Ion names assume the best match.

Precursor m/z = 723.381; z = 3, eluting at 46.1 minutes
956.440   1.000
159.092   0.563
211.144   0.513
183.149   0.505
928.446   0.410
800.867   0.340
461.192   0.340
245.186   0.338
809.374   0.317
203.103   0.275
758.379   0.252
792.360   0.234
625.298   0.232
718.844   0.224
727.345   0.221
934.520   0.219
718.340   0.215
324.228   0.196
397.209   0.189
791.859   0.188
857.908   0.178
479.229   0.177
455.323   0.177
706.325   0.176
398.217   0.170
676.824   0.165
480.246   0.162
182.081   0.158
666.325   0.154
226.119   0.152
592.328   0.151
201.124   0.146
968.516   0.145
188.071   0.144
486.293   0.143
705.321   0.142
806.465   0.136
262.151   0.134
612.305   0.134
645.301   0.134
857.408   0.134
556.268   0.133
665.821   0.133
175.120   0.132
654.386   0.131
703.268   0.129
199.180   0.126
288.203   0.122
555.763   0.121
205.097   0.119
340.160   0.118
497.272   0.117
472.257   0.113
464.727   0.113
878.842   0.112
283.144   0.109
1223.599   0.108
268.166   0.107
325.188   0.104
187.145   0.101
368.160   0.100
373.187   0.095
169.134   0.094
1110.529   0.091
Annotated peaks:
956.440 b9+
928.446 a9+
800.867 b15++
461.192 b4+
245.186 y2+
809.374 b8+
792.360 b15-H2O++ isotope
718.844 b14-H2O++ isotope
727.345 b14++
718.340 b14-H2O++
324.228 internal LPL
397.209 internal PGLE
791.859 b15-H2O++
857.908 b16++ isotope
455.323 y4+
398.217 internal GSRP
676.824 b13++
612.305 b12++
857.408 b16++
556.268 b11++ isotope
555.763 b11++
1223.599 b12+
268.166 internal PGL
Call: C(+57.02)GSRPPPGFPGLETM(+15.99)LPLLL [confident, 99%]
Mods: carbamidomethylation on C1 and oxidation on M15
Monoisotopic mass: 2167.1170 Da
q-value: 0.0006
Species: Homo sapiens
Observed mass: 2167.121 Da
Order not fixed by the main ion series: C1-R4, P5-G8, P10-G11, P17-L18

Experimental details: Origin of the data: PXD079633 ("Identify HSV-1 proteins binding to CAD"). The analysed material came from Homo sapiens. Anti-Flag or IgG agarose pull-down from HSV-1-infected HEK293T expressing Flag-CAD; on-bead DTT/IAA reduction-alkylation, trypsin digestion, C18 desalting; C18 PepMap nanoLC, Q Exactive positive mode, top-14 DDA; Proteome Discoverer SEQUEST with Minora label-free quantification. Conditions of this sample: strain: HEK293T; material: cell lysate; genotype: overexpression of Flag-tagged CAD; treatment: HSV-1 infection. The protein sample was treated with trypsin for digestion. Measured on Q Exactive (HCD).